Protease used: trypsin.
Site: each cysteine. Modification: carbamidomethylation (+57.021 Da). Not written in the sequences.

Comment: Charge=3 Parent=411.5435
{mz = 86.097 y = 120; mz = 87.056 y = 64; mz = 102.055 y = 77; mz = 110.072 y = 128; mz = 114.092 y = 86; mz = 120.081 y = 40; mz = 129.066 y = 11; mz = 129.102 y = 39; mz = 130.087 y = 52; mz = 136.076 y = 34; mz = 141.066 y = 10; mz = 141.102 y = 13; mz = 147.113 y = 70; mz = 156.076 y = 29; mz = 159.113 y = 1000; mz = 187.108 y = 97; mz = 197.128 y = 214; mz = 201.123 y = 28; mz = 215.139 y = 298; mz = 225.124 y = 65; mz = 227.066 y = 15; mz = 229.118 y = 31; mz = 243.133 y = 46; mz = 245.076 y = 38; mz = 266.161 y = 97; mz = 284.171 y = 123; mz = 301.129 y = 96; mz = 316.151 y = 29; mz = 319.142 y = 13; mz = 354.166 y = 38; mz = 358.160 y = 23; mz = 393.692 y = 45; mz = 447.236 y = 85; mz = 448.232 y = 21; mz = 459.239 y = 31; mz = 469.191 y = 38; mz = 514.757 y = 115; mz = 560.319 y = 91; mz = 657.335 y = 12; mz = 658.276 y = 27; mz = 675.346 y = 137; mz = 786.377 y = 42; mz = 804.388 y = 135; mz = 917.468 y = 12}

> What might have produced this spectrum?
SVELEDLYHK, 99%

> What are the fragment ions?
159.113 = a2; 215.139 = EL-CO internal; 675.346 = y5; 804.388 = y6; 110.072 = imm H; 284.171 = y2; 86.097 = imm L/I; 514.757 = y8-H2O^2; 187.108 = b2; 266.161 = y2-H2O; 301.129 = YH internal; 560.319 = y4; 447.236 = y3; 102.055 = imm E; 147.113 = y1; 225.124 = EL-H2O internal; 130.087 = y1-NH3; 243.133 = EL internal; 393.692 = y6-H2O^2; 129.102 = y1-H2O; 245.076 = ED internal; 136.076 = imm Y; 459.239 = y7^2; 229.118 = VE internal; 316.151 = b3; 201.123 = VE-CO internal; 358.160 = LED internal; 227.066 = ED-H2O internal; 657.335 = y5-H2O; 917.468 = y7

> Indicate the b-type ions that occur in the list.
b2 and b3.

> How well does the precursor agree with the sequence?
The deviation from the calculated m/z of 411.5434 is +0.2 ppm.

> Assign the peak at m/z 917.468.
Peak at m/z 917.468, assigned y7: the last 7 residues (LEDLYHK), charge 1+.